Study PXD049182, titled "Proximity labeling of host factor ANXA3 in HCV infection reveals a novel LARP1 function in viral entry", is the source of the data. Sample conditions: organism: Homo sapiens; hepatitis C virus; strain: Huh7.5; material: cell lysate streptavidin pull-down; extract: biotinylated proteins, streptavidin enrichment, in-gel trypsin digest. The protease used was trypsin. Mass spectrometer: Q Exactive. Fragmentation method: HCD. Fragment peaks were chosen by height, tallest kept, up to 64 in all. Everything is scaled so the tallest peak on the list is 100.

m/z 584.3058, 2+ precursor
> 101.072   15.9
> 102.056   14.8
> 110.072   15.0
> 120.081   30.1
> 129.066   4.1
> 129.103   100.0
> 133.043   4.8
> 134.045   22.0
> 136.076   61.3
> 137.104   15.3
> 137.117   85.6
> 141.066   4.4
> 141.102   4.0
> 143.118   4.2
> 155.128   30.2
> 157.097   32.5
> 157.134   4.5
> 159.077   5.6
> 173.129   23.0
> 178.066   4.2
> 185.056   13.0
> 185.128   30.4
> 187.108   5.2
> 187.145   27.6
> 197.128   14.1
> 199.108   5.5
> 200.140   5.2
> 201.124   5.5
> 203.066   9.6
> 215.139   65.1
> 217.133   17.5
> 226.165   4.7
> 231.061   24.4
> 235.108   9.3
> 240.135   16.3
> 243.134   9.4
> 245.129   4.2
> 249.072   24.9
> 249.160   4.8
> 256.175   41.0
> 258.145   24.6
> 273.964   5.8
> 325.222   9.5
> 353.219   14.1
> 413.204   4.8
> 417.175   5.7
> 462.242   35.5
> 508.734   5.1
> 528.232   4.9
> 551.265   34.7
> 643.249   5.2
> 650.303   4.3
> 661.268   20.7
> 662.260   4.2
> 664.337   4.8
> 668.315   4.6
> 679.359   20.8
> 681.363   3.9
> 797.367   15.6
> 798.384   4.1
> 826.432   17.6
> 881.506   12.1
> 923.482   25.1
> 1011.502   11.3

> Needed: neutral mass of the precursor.
Result 1166.597 Da; calc: (m/z − 1.00728) × 2.

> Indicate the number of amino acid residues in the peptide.
Residue count: 11.

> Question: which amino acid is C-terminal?
Residue: aspartate (D).

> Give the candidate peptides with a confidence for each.
- GVTIK(+8)PTVDDD (confidence 99%)

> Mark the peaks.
{"y1+ +D": 134.045, "y2+ +D": 249.072, "y6+": 661.268, "y7+ +K(+8)": 797.367, "y9+ +TI": 1011.502, "b2+ +GV": 157.097, "b3+ +T": 258.145, "b7++": 353.219, "y2-H2O+": 231.061, "y6-H2O+": 643.249, "b3-H2O+": 240.135, "a2+": 129.103, "int. PTVD": 413.204, "int. PTVDD": 528.232}

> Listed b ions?
b2, b3 and b7.

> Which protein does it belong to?
Eukaryotic translation initiation factor 2 subunit 3B (EIF2S3B, Q2VIR3, Homo sapiens), residues 462 to 472; number of other genes with the same peptide: 1.

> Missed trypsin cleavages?
It has none.